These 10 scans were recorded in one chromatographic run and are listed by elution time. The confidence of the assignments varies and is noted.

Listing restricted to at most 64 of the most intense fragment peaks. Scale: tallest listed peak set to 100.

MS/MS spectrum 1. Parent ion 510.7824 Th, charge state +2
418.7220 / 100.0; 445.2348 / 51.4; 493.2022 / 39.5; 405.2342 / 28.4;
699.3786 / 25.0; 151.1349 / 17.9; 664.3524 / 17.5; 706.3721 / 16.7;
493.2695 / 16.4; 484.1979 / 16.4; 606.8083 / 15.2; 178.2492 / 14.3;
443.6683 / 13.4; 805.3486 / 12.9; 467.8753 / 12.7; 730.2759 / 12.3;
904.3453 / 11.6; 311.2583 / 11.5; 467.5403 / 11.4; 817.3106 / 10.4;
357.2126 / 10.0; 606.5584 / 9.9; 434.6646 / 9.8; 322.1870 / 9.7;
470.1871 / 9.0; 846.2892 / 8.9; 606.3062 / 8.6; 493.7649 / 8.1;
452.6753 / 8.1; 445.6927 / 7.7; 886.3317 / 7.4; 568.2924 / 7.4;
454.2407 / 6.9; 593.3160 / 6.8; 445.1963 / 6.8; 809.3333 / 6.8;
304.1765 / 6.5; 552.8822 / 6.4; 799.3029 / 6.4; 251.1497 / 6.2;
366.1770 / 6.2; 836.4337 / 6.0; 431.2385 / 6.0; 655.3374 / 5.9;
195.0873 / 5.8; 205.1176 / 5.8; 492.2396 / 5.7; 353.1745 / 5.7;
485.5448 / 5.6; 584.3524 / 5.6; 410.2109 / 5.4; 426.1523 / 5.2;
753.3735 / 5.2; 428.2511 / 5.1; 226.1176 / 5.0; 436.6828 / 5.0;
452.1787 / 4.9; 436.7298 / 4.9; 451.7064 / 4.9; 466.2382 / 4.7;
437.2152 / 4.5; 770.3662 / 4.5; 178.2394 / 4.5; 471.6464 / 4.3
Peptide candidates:
1) ALHDRAPQL (99%)
Elemental formula: C44H73N15O13
Precursor mass error: -1.0 ppm
Bonds covered: 6 of 8
Measured neutral mass: 1019.550 Da
Order not shown by the fragments: A1-L2, P7-Q8
Annotated peaks:
418.72	y7^2
445.23	b8^2
699.38	y6
664.35	b6
357.21	y3
322.19	b3
593.32	b5
304.18	b3-18
366.18	internal LHD
836.43	y7
584.35	y5
410.21	y7-17^2
428.25	y4
437.22	b4

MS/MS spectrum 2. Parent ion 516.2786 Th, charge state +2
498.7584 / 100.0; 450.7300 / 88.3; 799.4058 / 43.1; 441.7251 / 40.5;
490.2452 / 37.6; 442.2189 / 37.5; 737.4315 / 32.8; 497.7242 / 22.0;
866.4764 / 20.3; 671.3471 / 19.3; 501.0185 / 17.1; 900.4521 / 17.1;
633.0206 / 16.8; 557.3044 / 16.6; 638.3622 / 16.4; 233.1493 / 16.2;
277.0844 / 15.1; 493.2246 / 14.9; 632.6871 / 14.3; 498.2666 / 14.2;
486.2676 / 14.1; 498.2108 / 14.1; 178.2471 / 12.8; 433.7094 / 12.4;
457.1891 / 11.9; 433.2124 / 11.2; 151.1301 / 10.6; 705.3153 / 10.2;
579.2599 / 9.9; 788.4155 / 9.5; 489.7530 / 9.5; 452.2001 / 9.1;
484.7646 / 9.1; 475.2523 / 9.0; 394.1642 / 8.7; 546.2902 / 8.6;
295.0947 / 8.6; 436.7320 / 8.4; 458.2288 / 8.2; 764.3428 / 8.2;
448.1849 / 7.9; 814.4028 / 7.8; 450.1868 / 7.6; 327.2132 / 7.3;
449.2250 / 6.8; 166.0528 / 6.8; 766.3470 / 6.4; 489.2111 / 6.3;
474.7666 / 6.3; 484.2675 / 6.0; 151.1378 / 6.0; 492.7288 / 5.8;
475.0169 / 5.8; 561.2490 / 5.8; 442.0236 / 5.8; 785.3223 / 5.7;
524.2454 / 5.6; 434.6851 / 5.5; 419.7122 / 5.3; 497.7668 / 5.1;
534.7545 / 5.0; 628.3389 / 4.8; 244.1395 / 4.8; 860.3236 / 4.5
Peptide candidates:
1) SRLEANQTL (99%)
Elemental formula: C42H74N14O16
Precursor mass error: +1.9 ppm
Bonds covered: 6 of 8
Measured neutral mass: 1030.543 Da
Order not shown by the fragments: S1-R2, L3-E4
Annotated peaks:
450.73	b8^2
799.41	b7
441.73	b8-18^2
442.22	b8-17^2
671.35	b6
900.45	b8
557.30	b5
233.15	y2
486.27	b4
788.42	y7
475.25	y4
546.29	y5
458.23	y4-17
244.14	b2

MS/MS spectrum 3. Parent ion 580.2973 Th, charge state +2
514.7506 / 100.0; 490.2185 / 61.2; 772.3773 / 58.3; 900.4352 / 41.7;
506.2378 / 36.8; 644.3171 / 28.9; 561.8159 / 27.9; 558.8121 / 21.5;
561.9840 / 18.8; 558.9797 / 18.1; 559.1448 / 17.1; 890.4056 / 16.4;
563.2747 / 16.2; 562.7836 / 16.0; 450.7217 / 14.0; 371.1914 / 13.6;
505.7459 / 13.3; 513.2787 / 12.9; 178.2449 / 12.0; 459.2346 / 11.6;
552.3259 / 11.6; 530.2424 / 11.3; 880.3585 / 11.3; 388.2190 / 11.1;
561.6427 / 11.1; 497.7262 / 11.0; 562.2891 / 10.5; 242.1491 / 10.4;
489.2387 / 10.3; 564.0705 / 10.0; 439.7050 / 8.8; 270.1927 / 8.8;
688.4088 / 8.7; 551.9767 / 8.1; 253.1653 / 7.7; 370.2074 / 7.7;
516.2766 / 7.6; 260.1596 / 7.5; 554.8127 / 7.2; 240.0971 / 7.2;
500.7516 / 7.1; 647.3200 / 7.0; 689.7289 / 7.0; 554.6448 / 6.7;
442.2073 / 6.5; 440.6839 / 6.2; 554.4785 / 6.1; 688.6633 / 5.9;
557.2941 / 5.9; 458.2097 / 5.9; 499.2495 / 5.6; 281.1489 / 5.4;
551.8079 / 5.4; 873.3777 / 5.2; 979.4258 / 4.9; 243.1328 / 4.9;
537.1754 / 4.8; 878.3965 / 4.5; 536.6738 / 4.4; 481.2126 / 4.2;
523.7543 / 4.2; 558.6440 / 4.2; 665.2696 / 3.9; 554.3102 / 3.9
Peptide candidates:
1) IRDQMQQQL (99%)
Elemental formula: C47H82N16O16S
Precursor mass error: -1.3 ppm
Bonds covered: 7 of 8
Measured neutral mass: 1158.580 Da
Order not shown by the fragments: D3-Q4
Annotated peaks:
514.75	b8^2
772.38	b6
900.44	b7
506.24	b8-17^2
644.32	b5
890.41	y7
450.72	b7^2
371.19	y3-17
505.75	b8-18^2
513.28	b4
388.22	y3
242.15	y2-18
270.19	b2
253.17	b2-17
370.21	y3-18
516.28	y4
260.16	y2
647.32	y5
442.21	b7-17^2
499.25	y4-17
873.38	y7-17
243.13	y2-17
523.75	y8^2

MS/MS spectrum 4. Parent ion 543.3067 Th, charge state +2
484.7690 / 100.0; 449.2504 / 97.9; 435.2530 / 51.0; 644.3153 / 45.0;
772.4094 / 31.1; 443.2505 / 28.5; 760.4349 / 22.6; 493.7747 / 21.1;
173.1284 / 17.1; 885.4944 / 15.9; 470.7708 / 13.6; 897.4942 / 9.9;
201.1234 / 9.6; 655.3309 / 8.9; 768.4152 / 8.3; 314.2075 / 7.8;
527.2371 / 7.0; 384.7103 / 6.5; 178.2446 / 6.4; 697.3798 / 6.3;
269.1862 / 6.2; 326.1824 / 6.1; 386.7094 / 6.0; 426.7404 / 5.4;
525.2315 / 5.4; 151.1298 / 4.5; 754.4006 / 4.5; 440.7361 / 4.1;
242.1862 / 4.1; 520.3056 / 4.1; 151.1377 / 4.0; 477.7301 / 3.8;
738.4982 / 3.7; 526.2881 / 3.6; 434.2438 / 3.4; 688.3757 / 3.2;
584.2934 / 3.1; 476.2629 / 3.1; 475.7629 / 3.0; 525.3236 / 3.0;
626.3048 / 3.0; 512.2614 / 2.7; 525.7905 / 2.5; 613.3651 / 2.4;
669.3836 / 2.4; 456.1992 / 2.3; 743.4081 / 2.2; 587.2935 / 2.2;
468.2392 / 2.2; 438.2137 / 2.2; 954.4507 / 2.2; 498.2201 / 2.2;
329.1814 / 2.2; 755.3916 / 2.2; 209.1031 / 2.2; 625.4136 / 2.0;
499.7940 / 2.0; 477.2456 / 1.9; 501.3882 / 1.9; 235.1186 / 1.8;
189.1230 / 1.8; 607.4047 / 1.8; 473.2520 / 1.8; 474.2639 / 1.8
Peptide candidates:
1) SLIKGNFHAV (99%)
Elemental formula: C50H80N14O13
Precursor mass error: -3.8 ppm
Bonds covered: 9 of 9
Measured neutral mass: 1084.599 Da
Order not shown by the fragments: none
Annotated peaks:
484.77	b9^2
449.25	b8^2
644.32	y6
772.41	y7
443.25	y8^2
760.43	b7
173.13	a2
885.49	y8
897.49	b8
201.12	b2
314.21	b3
326.18	y3
386.71	y7^2
440.74	b8-17^2
242.19	internal IK
476.26	b9-18^2+i
475.76	b9-18^2
613.37	b6
456.20	internal GNFH
743.41	b7-17
587.29	y5
209.10	internal HA
499.79	y9^2
189.12	y2
473.25	y4

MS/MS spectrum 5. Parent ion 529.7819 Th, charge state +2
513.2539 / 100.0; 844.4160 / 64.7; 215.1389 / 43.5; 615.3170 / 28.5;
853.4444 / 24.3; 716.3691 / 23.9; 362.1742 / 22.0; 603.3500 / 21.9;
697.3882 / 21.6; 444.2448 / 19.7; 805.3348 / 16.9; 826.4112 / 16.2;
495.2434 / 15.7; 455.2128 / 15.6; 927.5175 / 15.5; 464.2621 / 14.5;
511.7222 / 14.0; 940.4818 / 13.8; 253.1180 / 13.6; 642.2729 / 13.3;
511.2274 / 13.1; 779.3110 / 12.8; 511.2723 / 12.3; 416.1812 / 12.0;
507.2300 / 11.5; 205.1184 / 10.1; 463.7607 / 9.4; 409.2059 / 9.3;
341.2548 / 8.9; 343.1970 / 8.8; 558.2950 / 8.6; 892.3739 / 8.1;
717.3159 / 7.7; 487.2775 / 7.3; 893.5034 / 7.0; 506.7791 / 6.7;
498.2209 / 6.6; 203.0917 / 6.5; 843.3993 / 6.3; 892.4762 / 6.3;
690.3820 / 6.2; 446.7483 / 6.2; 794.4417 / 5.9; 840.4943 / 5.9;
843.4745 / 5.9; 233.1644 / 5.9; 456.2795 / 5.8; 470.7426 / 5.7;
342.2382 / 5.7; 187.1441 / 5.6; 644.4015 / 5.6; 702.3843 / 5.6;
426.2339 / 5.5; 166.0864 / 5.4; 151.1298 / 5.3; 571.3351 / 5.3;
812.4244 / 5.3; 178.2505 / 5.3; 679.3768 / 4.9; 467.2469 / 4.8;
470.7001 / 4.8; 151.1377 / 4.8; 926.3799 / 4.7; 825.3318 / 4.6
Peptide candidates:
1) TQLTGPVM[Oxidation]PV (99%)
Elemental formula: C46H79N11O15S
Precursor mass error: +1.4 ppm
Bonds covered: 5 of 9
Measured neutral mass: 1057.549 Da
Order not shown by the fragments: T1-L3, P6-V7, P9-V10
Annotated peaks:
844.42	b8
215.14	y2
615.32	y6
716.37	y7
362.17	y3
697.39	b7
444.24	b4
826.41	b8-18
940.48	y9-17
343.20	b3
558.30	y5
893.50	y9-64
426.23	b4-18
679.38	b7-18

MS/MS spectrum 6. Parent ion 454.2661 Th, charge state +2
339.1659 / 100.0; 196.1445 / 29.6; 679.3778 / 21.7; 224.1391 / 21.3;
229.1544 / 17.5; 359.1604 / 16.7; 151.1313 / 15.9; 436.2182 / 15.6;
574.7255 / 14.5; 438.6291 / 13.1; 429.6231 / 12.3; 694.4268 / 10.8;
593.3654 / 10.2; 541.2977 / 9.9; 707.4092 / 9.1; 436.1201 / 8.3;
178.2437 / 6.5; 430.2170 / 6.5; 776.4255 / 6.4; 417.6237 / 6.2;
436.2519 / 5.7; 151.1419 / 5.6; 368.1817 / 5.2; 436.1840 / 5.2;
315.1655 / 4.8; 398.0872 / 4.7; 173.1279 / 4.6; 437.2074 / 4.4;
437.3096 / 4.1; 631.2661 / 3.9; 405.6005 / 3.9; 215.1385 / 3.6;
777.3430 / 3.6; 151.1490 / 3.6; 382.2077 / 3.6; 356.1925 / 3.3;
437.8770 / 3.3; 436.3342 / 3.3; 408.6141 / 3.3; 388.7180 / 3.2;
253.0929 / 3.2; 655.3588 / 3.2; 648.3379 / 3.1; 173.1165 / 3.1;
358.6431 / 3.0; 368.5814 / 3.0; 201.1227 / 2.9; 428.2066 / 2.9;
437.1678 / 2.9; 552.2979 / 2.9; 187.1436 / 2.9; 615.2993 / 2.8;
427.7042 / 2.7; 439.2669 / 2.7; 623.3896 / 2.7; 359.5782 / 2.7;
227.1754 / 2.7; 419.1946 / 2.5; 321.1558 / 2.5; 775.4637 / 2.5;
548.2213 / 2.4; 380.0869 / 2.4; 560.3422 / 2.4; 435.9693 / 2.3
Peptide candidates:
1) SQVPAPVPL (80%)
2) something else (20%)
Measured neutral mass: 906.518 Da
Annotated peaks:
679.38	b7
229.15	y2
593.37	y6
776.43	b8
315.17	b3

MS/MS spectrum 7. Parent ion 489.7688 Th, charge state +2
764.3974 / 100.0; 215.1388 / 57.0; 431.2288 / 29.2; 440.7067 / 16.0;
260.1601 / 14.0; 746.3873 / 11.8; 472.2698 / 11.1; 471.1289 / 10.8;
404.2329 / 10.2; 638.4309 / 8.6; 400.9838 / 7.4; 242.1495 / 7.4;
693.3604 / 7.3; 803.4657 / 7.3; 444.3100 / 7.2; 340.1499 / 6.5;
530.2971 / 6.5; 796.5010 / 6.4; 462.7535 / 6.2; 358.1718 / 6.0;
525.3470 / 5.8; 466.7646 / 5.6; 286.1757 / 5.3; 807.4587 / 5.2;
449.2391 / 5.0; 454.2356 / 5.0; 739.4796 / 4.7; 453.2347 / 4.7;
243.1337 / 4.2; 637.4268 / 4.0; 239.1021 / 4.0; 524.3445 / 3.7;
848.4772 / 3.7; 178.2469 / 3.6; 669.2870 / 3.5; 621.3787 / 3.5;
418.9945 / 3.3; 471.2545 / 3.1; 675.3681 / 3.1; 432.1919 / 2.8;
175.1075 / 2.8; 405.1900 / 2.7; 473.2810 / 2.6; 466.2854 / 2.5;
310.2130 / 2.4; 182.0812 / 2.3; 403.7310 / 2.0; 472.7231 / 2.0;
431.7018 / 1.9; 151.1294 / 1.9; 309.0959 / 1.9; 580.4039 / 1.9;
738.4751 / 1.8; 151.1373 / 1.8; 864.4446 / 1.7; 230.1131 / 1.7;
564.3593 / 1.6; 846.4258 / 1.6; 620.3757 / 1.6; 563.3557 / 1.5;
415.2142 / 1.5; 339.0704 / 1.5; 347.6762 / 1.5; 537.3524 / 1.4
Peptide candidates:
1) FPLATYAPV (90%)
Elemental formula: C49H71N9O12
Precursor mass error: +0.8 ppm
Bonds covered: 3 of 8
Measured neutral mass: 977.523 Da
Order not shown by the fragments: F1-T5, P8-V9
Annotated peaks:
764.40	b7
215.14	y2
431.23	y4-18
746.39	b7-18
693.36	b6
530.30	b5
286.18	y3
449.24	y4

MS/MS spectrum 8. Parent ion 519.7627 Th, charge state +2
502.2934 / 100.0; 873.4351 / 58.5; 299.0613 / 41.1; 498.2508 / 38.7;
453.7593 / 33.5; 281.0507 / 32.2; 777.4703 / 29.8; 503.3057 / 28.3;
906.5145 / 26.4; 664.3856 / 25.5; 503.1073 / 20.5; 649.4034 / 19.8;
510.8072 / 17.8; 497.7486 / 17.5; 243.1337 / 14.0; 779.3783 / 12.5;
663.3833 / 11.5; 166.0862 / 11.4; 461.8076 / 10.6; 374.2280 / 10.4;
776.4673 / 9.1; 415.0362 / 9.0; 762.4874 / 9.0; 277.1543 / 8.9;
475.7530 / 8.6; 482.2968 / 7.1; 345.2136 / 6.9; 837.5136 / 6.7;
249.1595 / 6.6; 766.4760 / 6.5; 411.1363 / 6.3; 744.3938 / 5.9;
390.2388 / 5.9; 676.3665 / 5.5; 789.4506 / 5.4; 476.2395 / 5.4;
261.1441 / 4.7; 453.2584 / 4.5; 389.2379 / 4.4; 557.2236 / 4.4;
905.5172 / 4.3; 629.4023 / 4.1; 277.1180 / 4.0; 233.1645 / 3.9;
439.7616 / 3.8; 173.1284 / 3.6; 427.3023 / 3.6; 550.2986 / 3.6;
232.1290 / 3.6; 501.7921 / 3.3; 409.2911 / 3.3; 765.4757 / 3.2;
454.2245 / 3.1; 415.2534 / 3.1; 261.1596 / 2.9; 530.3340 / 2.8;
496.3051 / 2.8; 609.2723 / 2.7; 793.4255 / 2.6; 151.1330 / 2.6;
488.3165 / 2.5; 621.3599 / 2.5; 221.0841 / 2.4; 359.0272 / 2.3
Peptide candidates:
1) LPVATDFEF (90%)
Elemental formula: C50H71N9O15
Precursor mass error: +3.7 ppm
Bonds covered: 3 of 8
Measured neutral mass: 1037.511 Da
Order not shown by the fragments: L1-T5, D6-F7
Annotated peaks:
873.44	b8
166.09	y1
482.30	b5
744.39	b7
557.22	y4
277.12	y2-18

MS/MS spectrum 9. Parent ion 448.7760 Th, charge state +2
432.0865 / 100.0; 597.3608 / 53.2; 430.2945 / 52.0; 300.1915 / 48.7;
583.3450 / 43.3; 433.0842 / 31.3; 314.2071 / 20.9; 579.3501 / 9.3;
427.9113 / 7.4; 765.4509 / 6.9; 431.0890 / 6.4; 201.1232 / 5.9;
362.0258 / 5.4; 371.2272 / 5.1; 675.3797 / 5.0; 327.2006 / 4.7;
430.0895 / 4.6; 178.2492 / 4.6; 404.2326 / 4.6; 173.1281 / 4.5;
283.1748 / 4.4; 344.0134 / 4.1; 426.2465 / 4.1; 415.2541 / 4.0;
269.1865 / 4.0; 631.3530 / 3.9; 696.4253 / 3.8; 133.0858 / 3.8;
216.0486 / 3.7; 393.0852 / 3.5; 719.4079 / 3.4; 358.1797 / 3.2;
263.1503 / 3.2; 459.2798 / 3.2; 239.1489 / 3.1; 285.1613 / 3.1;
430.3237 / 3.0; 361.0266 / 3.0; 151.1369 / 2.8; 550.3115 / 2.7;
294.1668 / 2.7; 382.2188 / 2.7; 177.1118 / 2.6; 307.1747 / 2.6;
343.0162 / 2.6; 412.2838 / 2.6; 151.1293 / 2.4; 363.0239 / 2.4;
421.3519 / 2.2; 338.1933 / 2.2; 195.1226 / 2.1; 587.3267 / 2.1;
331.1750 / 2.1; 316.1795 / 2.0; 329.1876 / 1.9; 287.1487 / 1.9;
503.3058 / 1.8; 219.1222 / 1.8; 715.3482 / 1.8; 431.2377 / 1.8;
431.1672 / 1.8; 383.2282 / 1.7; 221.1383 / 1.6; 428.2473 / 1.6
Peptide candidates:
1) ISLPPGLSI (45%)
2) TVVAPPTVI (15%)
3) SLVSIPPAL (15%)
4) something else (25%)
Different peptides fit this precursor.
Measured neutral mass: 895.537 Da
Annotated peaks for the leading candidate:
583.35	y6
314.21	b3
765.45	b8
201.12	b2
371.23	y4-18
173.13	a2
696.43	y7

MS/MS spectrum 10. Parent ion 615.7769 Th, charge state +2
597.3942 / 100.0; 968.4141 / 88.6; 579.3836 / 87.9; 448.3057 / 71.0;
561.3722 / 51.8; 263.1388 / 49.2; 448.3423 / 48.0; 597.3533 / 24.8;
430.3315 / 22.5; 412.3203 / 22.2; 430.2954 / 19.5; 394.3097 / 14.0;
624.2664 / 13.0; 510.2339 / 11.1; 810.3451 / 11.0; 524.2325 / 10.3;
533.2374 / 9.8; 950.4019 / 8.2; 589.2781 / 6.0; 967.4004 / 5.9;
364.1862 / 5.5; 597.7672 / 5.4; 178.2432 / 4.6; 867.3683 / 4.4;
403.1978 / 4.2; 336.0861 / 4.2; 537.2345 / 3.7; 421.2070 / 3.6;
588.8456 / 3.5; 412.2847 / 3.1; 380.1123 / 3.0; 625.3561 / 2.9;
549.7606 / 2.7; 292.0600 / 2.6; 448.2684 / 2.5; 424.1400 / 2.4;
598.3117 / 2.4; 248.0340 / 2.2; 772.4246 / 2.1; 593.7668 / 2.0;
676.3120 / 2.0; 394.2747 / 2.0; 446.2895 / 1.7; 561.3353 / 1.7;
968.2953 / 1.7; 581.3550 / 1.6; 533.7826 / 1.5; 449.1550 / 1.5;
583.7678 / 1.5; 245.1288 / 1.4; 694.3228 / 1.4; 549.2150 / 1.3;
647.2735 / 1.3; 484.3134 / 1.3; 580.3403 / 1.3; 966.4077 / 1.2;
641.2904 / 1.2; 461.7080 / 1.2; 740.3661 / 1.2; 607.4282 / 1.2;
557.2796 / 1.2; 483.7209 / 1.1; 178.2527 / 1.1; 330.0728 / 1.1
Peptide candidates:
1) FPYESWGTPF (99%)
Elemental formula: C62H75N11O16
Precursor mass error: -0.1 ppm
Bonds covered: 6 of 9
Measured neutral mass: 1229.539 Da
Order not shown by the fragments: F1-P2, Y3-E4, P9-F10
Annotated peaks:
968.41	b8
263.14	y2
624.27	b5
810.35	b6
950.40	b8-18
589.28	y5-18
364.19	y3
867.37	b7
403.20	y4-18
537.23	b4
421.21	y4
676.31	y6-18
245.13	b2
694.32	y6

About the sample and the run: The sample was obtained from Homo sapiens. The sample: material: CD34-enriched hematopoietic progenitor cells from mobilized blood; clinical group: benign (no hematological malignancy); extract: HLA class I peptides (W6/32 immunoaffinity); method: nano-LC-MS/MS, Orbitrap Fusion Lumos, CID, positive. Sample preparation did not include digestion with a protease. The method of fragmentation was CID.